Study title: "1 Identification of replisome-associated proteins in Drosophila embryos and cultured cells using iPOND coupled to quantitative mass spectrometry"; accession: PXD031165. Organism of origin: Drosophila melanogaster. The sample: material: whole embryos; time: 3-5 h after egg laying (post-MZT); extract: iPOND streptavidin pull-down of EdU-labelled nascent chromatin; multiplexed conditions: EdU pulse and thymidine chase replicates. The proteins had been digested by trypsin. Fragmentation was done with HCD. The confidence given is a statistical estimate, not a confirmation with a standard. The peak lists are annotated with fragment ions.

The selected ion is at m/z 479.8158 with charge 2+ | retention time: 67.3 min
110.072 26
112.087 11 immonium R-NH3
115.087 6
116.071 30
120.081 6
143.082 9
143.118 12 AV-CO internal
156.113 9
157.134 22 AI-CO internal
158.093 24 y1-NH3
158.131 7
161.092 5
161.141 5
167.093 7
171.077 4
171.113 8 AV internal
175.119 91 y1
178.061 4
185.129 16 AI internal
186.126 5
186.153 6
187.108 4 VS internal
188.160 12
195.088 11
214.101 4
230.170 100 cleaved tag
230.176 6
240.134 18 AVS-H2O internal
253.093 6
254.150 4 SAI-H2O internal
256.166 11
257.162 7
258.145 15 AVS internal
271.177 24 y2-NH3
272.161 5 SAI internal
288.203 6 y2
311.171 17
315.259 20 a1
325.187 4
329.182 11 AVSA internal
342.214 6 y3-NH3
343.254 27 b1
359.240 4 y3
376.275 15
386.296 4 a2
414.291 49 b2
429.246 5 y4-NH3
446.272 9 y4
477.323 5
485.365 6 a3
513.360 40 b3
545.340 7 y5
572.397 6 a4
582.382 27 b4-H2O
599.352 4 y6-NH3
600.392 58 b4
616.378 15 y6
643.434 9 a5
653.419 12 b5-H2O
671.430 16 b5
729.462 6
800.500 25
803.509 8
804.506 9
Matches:
#1 (tmt)-IAVSAIR: 0.70
#2 (tmt)-LAVSALR: 0.30